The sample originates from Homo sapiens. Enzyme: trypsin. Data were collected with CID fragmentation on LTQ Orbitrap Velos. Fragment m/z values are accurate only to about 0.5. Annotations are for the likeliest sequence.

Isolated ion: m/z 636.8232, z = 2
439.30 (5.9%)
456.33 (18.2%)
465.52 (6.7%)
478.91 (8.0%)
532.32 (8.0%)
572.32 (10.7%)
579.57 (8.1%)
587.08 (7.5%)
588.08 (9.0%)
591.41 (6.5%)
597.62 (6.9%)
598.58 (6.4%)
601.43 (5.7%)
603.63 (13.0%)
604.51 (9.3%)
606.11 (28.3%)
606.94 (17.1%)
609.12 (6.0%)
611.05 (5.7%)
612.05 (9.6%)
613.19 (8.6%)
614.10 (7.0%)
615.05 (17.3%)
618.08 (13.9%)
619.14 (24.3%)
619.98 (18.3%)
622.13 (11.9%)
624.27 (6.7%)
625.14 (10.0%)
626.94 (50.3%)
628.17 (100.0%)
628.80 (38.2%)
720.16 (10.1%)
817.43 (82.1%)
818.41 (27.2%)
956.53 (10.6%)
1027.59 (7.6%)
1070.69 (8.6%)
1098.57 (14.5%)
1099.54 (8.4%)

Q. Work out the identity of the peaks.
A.
y_5: 532.32
y_8: 817.43
b_4: 456.33
b_9: 956.53
b_10: 1027.59
b_11: 1098.57
b_4-NH3: 439.30
precursor-H2O++: 628.17
precursor-NH3++: 628.80
y_8 isotope: 818.41
b_11 isotope: 1099.54

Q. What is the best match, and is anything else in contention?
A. NANRPSTSQAAR, firm, 99%

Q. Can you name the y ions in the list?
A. y5 and y8.

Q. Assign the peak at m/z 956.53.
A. What appears at m/z 956.53 is b_9, namely the first 9 residues (NANRPSTSQ), charge 1+.

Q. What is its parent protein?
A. RPA-related protein RADX (RADX, Q6NSI4), residues 579 to 590.